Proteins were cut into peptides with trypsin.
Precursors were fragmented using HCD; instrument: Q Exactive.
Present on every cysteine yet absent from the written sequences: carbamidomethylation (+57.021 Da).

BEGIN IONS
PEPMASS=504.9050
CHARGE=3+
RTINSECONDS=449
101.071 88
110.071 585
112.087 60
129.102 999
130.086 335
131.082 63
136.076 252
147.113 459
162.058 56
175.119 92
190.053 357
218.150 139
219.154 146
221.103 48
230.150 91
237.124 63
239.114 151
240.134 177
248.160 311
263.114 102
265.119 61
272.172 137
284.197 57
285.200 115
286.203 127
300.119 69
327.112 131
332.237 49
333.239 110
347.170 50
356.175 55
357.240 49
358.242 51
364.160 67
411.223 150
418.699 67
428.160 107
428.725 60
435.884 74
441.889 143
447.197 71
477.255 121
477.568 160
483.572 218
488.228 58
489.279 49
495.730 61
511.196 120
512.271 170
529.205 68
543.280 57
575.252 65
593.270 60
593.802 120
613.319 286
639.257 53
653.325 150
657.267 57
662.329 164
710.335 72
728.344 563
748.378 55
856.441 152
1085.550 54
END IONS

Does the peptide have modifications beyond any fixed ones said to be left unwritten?
Yes, it bears acetylation on the N-terminus and oxidation on M1.

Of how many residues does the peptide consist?
12 amino acid residues.

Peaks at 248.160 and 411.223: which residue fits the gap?
A difference of 163.063 is observed; it matches tyrosine (Y), residue mass 163.063.

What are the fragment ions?
| m/z | ion |
|---|---|
| 147.113 | y1 |
| 248.160 | y2 |
| 411.223 | y3 |
| 512.271 | y4 |
| 613.319 | y5 |
| 728.344 | y6 |
| 856.441 | y7 |
| 428.725 | y7^2 |
| 1085.550 | y9 |
| 543.280 | y9^2 |
| 593.802 | y10^2 |
| 662.329 | y11^2 |
| 441.889 | y11^3 |
| 190.053 | b1 |
| 327.112 | b2 |
| 428.160 | b3 |
| 529.205 | b4 |
| 657.267 | b5 |
| 129.102 | y1-H2O |
| 130.086 | y1-NH3 |
| 230.150 | y2-H2O |
| 710.335 | y6-H2O |
| 653.325 | y11-H2O^2 |
| 263.114 | b2-CH4SO |
| 364.160 | b3-CH4SO |
| 511.196 | b4-H2O |
| 593.270 | b5-CH4SO |
| 639.257 | b5-H2O |
| 162.058 | a1 |
| 483.572 | precursor-CH4SO^3 |
| 221.103 | int(HT-H2O) |
| 237.124 | int(TY-CO) |
| 239.114 | int(HT) |
| 265.119 | int(TY) |
| 101.071 | immonium Q |
| 110.071 | immonium H |
| 136.076 | immonium Y |

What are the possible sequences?
(+42.01)-M(+15.99)HTTQKDTTYTK (99%)